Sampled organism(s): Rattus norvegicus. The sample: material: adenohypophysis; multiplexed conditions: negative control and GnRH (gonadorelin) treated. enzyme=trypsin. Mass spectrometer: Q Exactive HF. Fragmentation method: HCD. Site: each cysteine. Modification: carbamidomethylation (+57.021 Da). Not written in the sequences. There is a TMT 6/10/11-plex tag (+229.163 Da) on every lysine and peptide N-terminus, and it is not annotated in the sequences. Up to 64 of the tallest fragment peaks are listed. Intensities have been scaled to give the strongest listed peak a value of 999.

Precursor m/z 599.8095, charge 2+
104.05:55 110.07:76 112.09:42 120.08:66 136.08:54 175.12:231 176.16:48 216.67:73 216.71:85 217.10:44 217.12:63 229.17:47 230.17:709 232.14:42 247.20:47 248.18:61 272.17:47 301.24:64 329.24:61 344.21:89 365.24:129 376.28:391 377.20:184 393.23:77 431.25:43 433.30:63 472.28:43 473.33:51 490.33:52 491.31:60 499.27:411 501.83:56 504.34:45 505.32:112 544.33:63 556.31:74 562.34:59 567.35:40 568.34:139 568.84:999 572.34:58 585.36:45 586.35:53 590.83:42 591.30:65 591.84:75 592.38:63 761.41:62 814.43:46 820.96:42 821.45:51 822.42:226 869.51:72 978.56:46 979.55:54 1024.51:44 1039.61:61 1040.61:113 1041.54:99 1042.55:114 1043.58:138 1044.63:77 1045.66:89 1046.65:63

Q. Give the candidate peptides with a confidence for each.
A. NSLYDMAR
How sure: 0.95

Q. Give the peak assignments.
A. [(230.17, "whole tag"), (175.12, "y1"), (822.42, "b5"), (377.20, "y3"), (344.21, "b1"), (591.30, "p-NH3++"), (544.33, "b3"), (104.05, "Imm-M"), (136.08, "Imm-Y"), (1024.51, "b7"), (431.25, "b2"), (112.09, "Imm-R-NH3")]